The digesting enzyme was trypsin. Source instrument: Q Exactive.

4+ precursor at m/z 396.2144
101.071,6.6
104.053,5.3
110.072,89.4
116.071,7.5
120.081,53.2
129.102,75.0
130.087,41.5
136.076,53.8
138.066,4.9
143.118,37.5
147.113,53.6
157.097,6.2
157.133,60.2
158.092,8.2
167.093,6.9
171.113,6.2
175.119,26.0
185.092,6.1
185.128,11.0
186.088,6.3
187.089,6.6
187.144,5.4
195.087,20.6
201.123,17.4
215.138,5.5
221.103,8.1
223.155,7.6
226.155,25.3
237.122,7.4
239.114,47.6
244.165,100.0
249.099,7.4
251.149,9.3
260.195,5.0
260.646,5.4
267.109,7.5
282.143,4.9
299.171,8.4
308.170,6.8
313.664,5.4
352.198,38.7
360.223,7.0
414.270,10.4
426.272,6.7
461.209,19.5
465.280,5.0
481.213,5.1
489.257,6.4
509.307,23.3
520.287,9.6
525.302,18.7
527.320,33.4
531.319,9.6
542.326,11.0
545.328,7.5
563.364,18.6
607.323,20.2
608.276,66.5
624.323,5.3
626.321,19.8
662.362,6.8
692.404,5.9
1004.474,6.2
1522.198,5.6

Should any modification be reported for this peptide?
None to report.

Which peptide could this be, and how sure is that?
LTHILNTYHENVK (prob. 99%)

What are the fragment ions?
147.113: y1 | 360.223: y3 | 489.257: y4 | 626.321: y5 | 313.664: y5 2+ | 1004.474: y8 | 215.138: b2 | 352.198: b3 | 465.280: b4 | 692.404: b6 | 129.102: y1-H2O | 130.087: y1-NH3 | 187.144: a2 | 110.072: imm. H | 136.076: imm. Y

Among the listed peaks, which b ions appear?
b2, b3, b4 and b6.